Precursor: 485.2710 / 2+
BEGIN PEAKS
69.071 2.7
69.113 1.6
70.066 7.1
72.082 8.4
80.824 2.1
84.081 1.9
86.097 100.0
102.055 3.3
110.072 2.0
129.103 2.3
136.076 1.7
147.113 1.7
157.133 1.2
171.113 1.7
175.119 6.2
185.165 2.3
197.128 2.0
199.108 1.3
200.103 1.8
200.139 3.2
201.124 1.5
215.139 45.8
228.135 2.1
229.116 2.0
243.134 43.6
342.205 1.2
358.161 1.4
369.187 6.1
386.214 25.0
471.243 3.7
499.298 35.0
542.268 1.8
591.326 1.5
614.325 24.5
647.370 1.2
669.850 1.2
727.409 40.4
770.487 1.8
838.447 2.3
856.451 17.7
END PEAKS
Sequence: IEIDIPNR 0.99
Calculated monoisotopic mass: 968.5291 Da | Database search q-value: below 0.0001 | Protein: Dihydroxy-acid dehydratase (ilvD, A1B673) | Residues: 548-555 | Observed mass: 968.527 Da | Order not shown by the fragments: P6-N7
Marked peaks: imm. P at 70.066 | imm. L/I at 86.097 | imm. E at 102.055 | y1 at 175.119 | int. ID-CO at 201.124 | a2 at 215.139 | int. ID at 229.116 | b2 at 243.134 | int. IDI at 342.205 | int. EID at 358.161 | y3-NH3 at 369.187 | y3 at 386.214 | b4 at 471.243 | y4 at 499.298 | y5 at 614.325 | y6 at 727.409 | y7-H2O at 838.447 | y7 at 856.451

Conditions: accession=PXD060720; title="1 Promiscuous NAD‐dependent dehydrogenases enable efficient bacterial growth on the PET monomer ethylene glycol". This one is from Paracoccus denitrificans SD1. Sample conditions: material: cells. The enzyme used for digestion was trypsin. Instrument: Orbitrap Exploris 480 (fragmentation by HCD).